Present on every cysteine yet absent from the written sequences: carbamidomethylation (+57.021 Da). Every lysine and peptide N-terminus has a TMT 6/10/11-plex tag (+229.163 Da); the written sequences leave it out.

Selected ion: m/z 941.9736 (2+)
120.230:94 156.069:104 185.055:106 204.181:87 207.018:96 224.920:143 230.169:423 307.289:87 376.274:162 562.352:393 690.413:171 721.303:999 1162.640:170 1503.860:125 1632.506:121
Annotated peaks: y1 +K = 376.27; y2 +W = 562.35; y3 +Q = 690.41; y7 = 1162.64; b4 = 721.30; whole tag = 230.17
Ranking:
1) CESDPEFVQWK	90%
PTMs: only the fixed ones
Formula: C79[13C]8H129N17[15N]2O25S
Bonds covered: 4 of 10
Source protein: G protein-coupled receptor kinase 3 (GRK3, P35626)
Position in protein: 634-644
Peptide ends: one end was not made by the enzyme
Residues whose order the peaks leave open: C1-D4, P5-V8

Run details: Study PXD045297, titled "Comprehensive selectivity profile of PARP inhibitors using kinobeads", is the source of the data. Taxonomy: Homo sapiens. Cleavage enzyme: trypsin.